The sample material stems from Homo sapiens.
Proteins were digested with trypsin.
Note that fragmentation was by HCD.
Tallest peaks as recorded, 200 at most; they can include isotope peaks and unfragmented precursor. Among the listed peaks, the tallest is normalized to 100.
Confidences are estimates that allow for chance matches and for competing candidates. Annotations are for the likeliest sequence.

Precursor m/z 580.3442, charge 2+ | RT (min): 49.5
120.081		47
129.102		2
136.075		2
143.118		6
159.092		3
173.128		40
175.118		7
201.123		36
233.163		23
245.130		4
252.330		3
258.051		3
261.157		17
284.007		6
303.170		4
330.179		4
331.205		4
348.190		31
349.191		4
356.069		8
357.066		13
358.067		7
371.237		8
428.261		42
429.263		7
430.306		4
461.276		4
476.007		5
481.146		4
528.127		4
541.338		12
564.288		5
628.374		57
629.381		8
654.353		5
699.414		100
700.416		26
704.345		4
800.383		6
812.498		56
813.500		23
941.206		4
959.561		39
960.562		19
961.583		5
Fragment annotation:
175.118	y1 +R
371.237	y3 +PV
428.261	y4 +G
541.338	y5 +L
628.374	y6 +S
699.414	y7 +A
812.498	y8 +L
959.561	y9 +F
201.123	b2 +SL
348.190	b3 +F
461.276	b4 +L
330.179	b3-H2O
173.128	a2
233.163	internal-LF-CO
261.157	internal-LF
120.081	Imm-F
349.191	b3 isotope
429.263	y4 isotope
629.381	y6 isotope
700.416	y7 isotope
813.500	y8 isotope
960.562	y9 isotope
Leading candidate: SLFLASLGPVR
Confidence: 0.99
Next best: n/a
PTMs: none
Elemental formula: C54H90N14O14
Precursor error: -1.9 ppm
Share of listed intensity explained: 84%
Protein match: F-box/LRR-repeat protein 17 (FBXL17, Q9UF56)
Protein's organism: Homo sapiens
Observed mass: 1158.674 Da
Order taken from the database: S1-L2, P9-V10